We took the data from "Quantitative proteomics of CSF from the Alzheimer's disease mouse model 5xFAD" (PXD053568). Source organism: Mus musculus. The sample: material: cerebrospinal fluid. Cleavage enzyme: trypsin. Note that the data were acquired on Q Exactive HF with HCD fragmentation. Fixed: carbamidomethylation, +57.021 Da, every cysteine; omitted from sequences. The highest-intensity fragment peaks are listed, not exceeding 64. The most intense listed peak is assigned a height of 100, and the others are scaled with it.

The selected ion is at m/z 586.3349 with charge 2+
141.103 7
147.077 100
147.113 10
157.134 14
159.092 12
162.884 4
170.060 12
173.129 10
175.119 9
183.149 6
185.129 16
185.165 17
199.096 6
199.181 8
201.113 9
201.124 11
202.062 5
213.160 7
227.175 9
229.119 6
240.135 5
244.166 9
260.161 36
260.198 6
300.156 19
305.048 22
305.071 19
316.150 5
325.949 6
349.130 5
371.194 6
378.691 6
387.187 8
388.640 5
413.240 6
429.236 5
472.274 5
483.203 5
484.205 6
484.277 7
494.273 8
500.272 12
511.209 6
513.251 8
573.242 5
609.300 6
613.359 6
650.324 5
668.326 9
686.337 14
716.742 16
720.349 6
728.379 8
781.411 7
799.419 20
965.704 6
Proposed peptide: LADLASDLLLQ
Estimated probability: 99%
Formula: C52H90N12O18; Calculated mass: 1170.6496 Da; Bonds covered: 8 of 10; Protein's organism: Mus musculus; Neutral mass: 1170.655 Da; Termini: one end was not made by the enzyme; Stretches of unproven order: L1-A2, S6-D7
Peaks accounted for: y1 = 147.077, a2 = 157.134, b2 = 185.129, internal LL-CO = 199.181, internal DL-CO = 201.124, internal LL = 227.175, internal DL = 229.119, y2 = 260.161, b3 = 300.156, internal SDL = 316.150, internal ADLA = 371.194, internal DLAS = 387.187, b4 = 413.240, internal SDLL = 429.236, b5 = 484.277, b7-H2O = 668.326, b7 = 686.337, b8-H2O = 781.411, b8 = 799.419